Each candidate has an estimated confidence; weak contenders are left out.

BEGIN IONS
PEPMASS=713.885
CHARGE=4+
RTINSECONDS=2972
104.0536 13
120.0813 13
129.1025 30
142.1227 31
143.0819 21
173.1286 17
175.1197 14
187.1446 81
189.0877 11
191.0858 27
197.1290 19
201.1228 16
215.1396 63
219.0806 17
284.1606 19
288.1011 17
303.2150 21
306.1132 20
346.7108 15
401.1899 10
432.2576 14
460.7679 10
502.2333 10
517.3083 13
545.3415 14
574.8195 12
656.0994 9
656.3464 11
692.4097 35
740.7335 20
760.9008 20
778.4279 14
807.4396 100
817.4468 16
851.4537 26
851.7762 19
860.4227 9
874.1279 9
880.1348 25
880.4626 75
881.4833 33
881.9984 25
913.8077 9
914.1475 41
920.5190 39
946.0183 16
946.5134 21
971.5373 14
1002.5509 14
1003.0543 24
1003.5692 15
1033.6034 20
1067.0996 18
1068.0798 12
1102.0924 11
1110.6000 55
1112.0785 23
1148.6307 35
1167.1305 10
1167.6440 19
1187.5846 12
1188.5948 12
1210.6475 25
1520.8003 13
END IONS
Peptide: ITSMSISELEKIGDTVDLLDFIEKR (0.99)
Calculated monoisotopic mass: 2851.4889 Da
Intensity explained: 75%
Bonds covered: 19 of 24
Peak labels: Imm-M = 104.05; Imm-F = 120.08; int(SI-CO) = 173.13; y1+ = 175.12; a2+ = 187.14; int(TS) = 189.09; int(SM-CO) = 191.09; b2-H2O+ = 197.13; int(SI) = 201.12; b2+ = 215.14; int(SM) = 219.08; b3-H2O+ = 284.16; int(SMS-H2O) = 288.10; y2+ = 303.22; int(SMS) = 306.11; y5++ = 346.71; y3+ = 432.26; y7++ = 460.77; b5-H2O+ = 502.23; y8++ = 517.31; y4+ = 545.34; y9++ = 574.82; y5+ = 692.41; y19+++ = 740.73; y13++ = 760.90; y20+++ = 778.43; y6+ = 807.44; y14++ = 817.45; y23+++ = 880.13; y23+++ isotope = 880.46; y15++ = 881.48; y24+++ = 913.81; y7+ = 920.52; y16++ = 946.02; y16++ isotope = 946.51; y17++ = 1002.55; y17++ isotope = 1003.05; y8+ = 1033.60; y19-NH3++ = 1102.09; y19++ = 1110.60; y9+ = 1148.63; y20++ = 1167.13; y21++ = 1210.65; y13+ = 1520.80

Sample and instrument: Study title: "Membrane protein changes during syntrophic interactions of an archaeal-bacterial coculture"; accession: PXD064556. Species listed for the study: Nitratidesulfovibrio vulgaris str. Hildenborough and Methanococcus maripaludis S2. Sample conditions: treatment: monoculture; material: whole cells; medium: CCMA medium, anaerobic, 37 °C; time: stationary phase. Protease: trypsin. Instrument: Orbitrap Exploris 480; fragmentation: HCD.